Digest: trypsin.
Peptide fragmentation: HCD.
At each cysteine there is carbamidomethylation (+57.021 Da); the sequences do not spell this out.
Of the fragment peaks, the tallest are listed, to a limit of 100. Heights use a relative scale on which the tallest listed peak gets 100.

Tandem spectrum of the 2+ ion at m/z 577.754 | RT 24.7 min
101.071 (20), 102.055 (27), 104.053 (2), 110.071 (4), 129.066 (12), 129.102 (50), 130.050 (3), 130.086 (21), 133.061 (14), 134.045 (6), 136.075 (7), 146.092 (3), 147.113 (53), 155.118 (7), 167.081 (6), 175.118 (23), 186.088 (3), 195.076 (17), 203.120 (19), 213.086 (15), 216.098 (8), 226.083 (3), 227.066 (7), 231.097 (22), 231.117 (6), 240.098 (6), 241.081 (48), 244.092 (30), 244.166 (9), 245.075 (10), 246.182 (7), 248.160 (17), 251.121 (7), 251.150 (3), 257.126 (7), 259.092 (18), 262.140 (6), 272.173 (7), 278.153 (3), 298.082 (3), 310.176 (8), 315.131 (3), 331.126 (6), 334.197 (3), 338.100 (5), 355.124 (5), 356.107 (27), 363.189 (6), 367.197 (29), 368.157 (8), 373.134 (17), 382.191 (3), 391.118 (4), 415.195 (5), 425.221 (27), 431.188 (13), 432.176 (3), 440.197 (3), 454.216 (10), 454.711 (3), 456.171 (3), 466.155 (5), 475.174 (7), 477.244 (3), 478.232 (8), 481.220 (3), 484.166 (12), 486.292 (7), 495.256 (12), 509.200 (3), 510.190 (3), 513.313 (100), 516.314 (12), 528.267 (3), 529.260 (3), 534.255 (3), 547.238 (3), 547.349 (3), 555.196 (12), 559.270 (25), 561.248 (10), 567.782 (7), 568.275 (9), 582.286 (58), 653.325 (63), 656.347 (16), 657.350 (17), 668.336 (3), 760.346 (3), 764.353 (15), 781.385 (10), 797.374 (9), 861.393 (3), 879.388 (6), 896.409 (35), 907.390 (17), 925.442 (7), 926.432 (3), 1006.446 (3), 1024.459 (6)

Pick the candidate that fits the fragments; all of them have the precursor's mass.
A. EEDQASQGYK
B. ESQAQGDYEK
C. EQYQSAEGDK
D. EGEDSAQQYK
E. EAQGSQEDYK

Candidate A: EEDQASQGYK. How many b and y ions match? 9 for A, 1 for B, 2 for C, 2 for D and 2 for E.

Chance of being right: 0.99
Matched peaks:
imm Q: 101.071
a1+: 102.055
y1-H2O+: 129.102
y1-NH3+: 130.086
imm Y: 136.075
y1+: 147.113
a2+: 231.097
b2-H2O+: 241.081
b2+: 259.092
y2+: 310.176
DQA internal: 315.131
EDQ-H2O internal: 355.124
b3-H2O+: 356.107
y3+: 367.197
EDQ internal: 373.134
y7-H2O++: 382.191
QASQ internal: 415.195
y8-NH3++: 440.197
y4-H2O+: 477.244
y4-NH3+: 478.232
b4-H2O+: 484.166
y4+: 495.256
y5+: 582.286
y6+: 653.325
y7-NH3+: 764.353
y7+: 781.385
y8-NH3+: 879.388
y8+: 896.409